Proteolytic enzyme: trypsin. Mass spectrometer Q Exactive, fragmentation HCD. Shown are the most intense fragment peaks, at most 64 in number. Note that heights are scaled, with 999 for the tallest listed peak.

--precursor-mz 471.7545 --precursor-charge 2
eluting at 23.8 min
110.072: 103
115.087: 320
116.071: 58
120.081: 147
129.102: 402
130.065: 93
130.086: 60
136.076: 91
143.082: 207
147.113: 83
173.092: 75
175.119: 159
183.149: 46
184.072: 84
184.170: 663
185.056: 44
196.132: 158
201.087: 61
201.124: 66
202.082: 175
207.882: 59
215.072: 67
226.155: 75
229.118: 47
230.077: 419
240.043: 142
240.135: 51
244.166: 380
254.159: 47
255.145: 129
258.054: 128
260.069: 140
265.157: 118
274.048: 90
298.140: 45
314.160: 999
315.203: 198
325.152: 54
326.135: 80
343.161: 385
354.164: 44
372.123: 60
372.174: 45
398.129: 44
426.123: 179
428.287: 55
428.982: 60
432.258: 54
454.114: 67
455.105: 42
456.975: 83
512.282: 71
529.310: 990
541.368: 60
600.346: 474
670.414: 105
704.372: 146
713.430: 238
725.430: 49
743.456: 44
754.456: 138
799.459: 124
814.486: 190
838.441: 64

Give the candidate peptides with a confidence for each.
1. NDLAPSLGR: 99%

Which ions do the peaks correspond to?
* 529.310 = y_5
* 600.346 = y_6
* 230.077 = b_2
* 343.161 = b_3
* 713.430 = y_7
* 202.082 = a_2
* 175.119 = y_1
* 265.157 = y_5++
* 326.135 = b_3-NH3
* 512.282 = y_5-NH3
* 432.258 = y_4
* 325.152 = b_3-H2O

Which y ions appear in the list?
y1, y4, y5, y6 and y7.

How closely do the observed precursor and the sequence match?
The computed m/z is 471.7538; the error is therefore +1.5 ppm.